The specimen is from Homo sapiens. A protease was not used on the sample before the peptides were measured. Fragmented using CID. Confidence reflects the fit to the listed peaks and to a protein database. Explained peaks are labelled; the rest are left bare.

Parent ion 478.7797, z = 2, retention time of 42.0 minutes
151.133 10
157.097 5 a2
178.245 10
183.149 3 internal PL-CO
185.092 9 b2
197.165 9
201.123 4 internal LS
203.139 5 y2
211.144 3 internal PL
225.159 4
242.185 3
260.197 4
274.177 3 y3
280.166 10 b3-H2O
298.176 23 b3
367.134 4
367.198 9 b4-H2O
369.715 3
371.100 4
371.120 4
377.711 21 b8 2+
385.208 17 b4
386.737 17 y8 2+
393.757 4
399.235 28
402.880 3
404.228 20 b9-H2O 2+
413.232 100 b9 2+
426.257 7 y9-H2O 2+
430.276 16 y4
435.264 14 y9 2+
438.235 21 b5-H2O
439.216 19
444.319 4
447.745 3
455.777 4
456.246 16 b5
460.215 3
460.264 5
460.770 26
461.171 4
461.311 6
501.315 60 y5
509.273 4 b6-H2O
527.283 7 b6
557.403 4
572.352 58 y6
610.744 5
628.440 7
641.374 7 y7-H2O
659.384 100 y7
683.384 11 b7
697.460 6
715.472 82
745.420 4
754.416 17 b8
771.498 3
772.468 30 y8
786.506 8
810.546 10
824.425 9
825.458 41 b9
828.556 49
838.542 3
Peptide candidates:
  SPLSAARAAL (99%)
Molecular formula: C41H73N13O13
Monoisotopic mass: 955.5451 Da
Error: -0.2 ppm
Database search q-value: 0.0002
Species: Homo sapiens
Measured neutral mass: 955.545 Da